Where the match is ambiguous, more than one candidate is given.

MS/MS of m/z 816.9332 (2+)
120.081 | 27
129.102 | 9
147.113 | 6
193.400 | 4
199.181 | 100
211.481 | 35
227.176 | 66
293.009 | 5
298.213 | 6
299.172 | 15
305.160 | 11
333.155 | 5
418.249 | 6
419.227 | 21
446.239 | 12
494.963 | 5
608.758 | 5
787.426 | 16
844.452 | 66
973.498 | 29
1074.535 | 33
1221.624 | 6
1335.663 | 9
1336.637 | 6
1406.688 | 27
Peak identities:
* 147.113 = y1 +K
* 419.227 = y4 +NSA
* 787.426 = y8
* 844.452 = y9 +G
* 973.498 = y10 +E
* 1074.535 = y11 +T
* 1221.624 = y12 +F
* 1335.663 = y14 +GG
* 1406.688 = y15 +A
* 227.176 = b2 +LI
* 298.213 = b3 +A
* 129.102 = y1-18
* 199.181 = a2
* 299.172 = int. IAGG
* 333.155 = int. AGGF
* 120.081 = immonium F
Putative peptide: LIAGGFTEGPTAVNSAK
Confidence in the match: almost certain
Modifications: none; From protein: Ferredoxin--NADP reductase 1 (ycgT, O31475); Taxon: Bacillus subtilis; Order not fixed by the main ion series: P10-V13, N14-A16

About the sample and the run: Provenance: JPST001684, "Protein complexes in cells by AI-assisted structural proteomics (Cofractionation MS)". The material is from Bacillus subtilis subsp. subtilis str. 168. Experimental condition: strain: 168. Cleavage enzyme: trypsin. Measurements were performed with Q Exactive as the instrument.